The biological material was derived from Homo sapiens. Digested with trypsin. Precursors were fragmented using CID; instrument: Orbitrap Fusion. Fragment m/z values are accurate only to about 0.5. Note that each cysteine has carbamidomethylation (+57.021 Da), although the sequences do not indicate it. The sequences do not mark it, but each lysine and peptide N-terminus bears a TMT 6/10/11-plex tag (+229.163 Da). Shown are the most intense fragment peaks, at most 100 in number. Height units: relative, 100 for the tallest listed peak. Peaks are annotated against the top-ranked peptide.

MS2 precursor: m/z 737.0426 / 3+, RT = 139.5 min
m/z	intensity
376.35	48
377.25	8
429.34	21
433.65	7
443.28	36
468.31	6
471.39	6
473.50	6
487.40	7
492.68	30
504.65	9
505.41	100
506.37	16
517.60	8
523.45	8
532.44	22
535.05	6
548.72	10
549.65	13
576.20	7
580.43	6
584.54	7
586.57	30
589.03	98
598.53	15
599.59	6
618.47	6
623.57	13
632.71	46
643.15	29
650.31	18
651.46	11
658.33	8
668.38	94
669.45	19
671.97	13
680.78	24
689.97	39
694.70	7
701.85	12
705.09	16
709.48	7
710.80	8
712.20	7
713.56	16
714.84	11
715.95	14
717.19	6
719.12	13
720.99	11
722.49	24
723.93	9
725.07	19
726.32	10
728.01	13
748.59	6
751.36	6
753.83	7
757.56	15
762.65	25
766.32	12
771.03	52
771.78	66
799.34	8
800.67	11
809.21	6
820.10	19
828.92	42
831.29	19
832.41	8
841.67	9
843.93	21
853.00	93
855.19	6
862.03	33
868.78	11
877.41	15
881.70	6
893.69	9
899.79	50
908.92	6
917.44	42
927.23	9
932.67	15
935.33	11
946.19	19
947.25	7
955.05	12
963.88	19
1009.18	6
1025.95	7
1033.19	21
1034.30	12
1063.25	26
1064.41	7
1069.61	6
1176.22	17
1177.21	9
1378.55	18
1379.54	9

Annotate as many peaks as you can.
376.35 y1 +K
505.41 y2 +E
668.38 y3 +Y
831.29 y4 +Y
471.39 b2 +LQ
586.57 b3 +D
935.33 b6 +FSD
532.44 b7++ +Q
589.03 b8++ +L
632.71 b9++ +S
1378.55 b10 +D
689.97 b10++
771.78 b11++ +Y
853.00 b12++ +Y
917.44 b13++ +E
487.40 y2-H2O
650.31 y3-H2O
523.45 b7-H2O++
623.57 b9-H2O++
843.93 b12-H2O++
443.28 a2
377.25 y1 13C
506.37 y2 13C
669.45 y3 13C
832.41 y4 13C
1379.54 b10 13C

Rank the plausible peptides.
1) LQDFSDQLSDYYEK - very high

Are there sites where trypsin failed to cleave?
Zero missed sites.

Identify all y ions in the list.
y1, y2, y3 and y4.

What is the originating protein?
Apolipoprotein B-100 (APOB, P04114), residues 4499 to 4512.

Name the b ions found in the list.
b2, b3, b6, b7, b8, b9, b10, b11, b12 and b13.